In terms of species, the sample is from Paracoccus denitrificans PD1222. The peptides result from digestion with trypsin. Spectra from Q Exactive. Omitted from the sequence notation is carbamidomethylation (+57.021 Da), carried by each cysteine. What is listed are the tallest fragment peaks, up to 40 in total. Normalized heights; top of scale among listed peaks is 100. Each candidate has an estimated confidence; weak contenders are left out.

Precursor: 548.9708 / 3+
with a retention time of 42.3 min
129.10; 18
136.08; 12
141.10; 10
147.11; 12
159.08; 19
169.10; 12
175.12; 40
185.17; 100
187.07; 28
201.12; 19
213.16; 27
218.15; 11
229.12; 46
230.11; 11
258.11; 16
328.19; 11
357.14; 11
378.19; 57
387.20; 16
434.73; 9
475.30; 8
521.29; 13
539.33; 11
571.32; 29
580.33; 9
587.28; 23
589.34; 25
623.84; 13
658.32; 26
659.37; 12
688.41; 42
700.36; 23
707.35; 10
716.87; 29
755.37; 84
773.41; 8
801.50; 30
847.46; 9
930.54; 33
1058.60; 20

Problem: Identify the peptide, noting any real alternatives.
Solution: VLDASTQEIVNTAKR - 0.99

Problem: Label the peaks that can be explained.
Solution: [(159.08, "internal-AS"), (175.12, "y1"), (185.17, "a2"), (187.07, "internal-DA"), (213.16, "b2"), (230.11, "internal-TQ"), (258.11, "internal-QE"), (328.19, "b3"), (475.30, "y4"), (521.29, "y9-NH3++"), (580.33, "y10++"), (589.34, "y5"), (623.84, "y11++"), (659.37, "y12++"), (688.41, "y6"), (716.87, "y13++"), (773.41, "y14++"), (801.50, "y7"), (930.54, "y8"), (1058.60, "y9")]
Likely co-fragmented peptide: IDLPAAEPDR, charge 2, m/z 548.79; its peaks: b2 229.12, y3 387.20, y5 587.28, y6 658.32, y7 755.37